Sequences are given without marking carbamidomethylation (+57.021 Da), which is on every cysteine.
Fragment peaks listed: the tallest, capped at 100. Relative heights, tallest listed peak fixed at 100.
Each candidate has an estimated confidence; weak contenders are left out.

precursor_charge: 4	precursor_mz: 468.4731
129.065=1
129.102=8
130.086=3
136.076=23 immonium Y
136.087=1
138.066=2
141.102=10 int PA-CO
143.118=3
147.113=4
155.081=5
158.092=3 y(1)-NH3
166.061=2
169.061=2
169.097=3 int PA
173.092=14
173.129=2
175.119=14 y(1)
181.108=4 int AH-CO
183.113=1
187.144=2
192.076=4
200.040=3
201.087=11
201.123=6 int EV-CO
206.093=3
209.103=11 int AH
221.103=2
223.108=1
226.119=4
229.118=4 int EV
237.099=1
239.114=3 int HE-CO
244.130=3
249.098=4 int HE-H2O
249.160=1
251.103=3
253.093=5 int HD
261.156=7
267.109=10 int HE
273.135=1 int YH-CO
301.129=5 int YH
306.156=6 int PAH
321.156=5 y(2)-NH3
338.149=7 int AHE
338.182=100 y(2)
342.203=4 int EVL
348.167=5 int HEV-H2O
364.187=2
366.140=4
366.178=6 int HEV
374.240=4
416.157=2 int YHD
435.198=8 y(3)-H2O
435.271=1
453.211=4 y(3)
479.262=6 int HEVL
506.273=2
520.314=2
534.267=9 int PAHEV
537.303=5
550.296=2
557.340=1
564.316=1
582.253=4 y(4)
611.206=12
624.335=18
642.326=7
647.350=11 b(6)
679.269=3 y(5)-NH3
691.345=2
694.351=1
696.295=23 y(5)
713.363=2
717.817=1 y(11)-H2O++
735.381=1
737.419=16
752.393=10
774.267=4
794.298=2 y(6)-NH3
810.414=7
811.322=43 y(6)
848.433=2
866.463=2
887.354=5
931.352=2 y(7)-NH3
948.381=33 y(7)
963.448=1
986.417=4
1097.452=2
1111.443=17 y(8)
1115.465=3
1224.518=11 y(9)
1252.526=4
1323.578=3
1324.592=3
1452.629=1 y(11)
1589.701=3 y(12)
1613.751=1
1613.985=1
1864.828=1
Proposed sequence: IPAHEVLYHDNEDYR
Estimated confidence: 0.99
Chemical formula: C83H119N23O27
Matched intensity: 64%
Backbone bonds with an ion: 11 of 14
Measured neutral mass: 1869.863 Da
Order taken from the database: I1-A3, E5-V6

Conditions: Sample from Schistosoma mansoni. Conditions of this sample: material: esophageal fragment; time: adult, 45 days after mouse infection. Peptides were produced with trypsin as the protease.